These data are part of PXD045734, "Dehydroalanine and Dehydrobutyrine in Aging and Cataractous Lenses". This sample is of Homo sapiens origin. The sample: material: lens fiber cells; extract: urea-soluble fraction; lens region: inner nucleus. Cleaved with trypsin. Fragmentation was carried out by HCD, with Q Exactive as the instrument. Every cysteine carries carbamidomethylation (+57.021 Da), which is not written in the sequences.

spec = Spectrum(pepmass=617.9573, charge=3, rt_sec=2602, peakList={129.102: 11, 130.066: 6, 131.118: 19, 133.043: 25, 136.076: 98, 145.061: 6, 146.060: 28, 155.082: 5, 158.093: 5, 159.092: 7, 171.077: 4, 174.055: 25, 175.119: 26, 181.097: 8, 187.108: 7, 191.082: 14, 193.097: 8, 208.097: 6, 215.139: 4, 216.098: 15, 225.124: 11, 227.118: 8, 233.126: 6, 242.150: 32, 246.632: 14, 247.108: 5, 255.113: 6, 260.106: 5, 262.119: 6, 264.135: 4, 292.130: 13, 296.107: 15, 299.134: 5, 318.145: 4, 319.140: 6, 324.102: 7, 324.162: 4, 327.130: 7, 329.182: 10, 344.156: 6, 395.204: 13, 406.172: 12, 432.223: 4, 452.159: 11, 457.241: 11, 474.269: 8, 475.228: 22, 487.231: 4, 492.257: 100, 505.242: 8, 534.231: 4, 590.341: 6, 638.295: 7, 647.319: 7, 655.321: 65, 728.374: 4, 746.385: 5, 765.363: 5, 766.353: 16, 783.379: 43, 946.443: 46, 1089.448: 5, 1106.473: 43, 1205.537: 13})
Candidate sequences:
* IQSGAW(+3.99)VCYQYPGYR (confidence 90%)
Modified residues: oxidation to kynurenine on W6 | Formula: C84H118N22O24S | Calculated monoisotopic mass: 1850.8410 Da | Error: +4.9 ppm | Share of listed intensity explained: 77% | Backbone bonds with an ion: 11 of 14 | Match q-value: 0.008 | From protein: Beta-crystallin A3 (CRYBA1, P05813) | Taxon: Homo sapiens | Order taken from the database: I1-Q2, G4-A5, G13-Y14
Fragment ions: C(cam) immonium 133.043; Y immonium 136.076; internal SG 145.061; internal PG 155.082; y1-NH3 158.093; W immonium 159.092; y1 175.119; internal QS 216.098; b2-NH3 225.124; b2 242.150; y4^2 246.632; internal VC 260.106; internal AW(+3.99) 262.119; internal YQ-CO 264.135; internal YQ 292.130; internal CY-CO 296.107; internal YPG 318.145; internal GAW(+3.99) 319.140; internal CY 324.102; b3 329.182; internal QSGA 344.156; y3 395.204; internal SGAW(+3.99) 406.172; internal CYQ 452.159; b5 457.241; y4-NH3 475.228; y4 492.257; y5-NH3 638.295; b6 647.319; y5 655.321; b7-H2O 728.374; b7 746.385; y6-NH3 766.353; y6 783.379; y7 946.443; y8-NH3 1089.448; y8 1106.473; y9 1205.537